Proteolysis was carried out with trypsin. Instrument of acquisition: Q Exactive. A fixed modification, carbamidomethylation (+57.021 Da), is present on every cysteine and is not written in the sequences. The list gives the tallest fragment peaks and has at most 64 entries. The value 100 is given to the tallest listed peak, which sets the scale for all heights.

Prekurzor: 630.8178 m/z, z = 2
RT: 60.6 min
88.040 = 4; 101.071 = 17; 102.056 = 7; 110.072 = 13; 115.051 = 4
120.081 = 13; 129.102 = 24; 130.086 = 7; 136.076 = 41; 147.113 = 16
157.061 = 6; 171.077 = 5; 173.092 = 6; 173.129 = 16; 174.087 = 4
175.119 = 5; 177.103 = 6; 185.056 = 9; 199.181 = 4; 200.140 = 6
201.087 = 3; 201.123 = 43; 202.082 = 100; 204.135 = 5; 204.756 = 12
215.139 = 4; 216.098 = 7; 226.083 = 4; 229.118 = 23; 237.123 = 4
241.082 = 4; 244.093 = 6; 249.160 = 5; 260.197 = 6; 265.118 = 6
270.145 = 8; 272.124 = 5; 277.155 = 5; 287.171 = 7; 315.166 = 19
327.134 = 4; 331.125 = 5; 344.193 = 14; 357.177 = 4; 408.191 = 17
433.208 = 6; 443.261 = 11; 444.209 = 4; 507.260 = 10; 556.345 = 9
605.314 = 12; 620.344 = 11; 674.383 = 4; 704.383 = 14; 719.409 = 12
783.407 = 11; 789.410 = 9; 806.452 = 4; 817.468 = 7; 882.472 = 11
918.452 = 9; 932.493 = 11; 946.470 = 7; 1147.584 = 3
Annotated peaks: 147.11 y1+ | 204.14 y2+ | 408.19 y4+ | 507.26 y5+ | 620.34 y6+ | 783.41 y7+ | 946.47 y8+ | 202.08 b2+ | 315.17 b3+ | 129.10 y1-H2O+ | 130.09 y1-NH3+ | 344.19 y4-CH4SO+ | 443.26 y5-CH4SO+ | 556.35 y6-CH4SO+ | 719.41 y7-CH4SO+ | 882.47 y8-CH4SO+ | 185.06 b2-NH3+ | 174.09 a2+ | 287.17 a3+ | 136.08 imm(Y)
Peptide matches: {"SNIYYIVGM[Oxidation]GK": "99%"}
Monoisotopic mass: 1259.6220 Da; Precursor error: -0.8 ppm; Intensity explained: 49%; Bond coverage: 8 of 10; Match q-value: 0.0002; Measured neutral mass: 1259.621 Da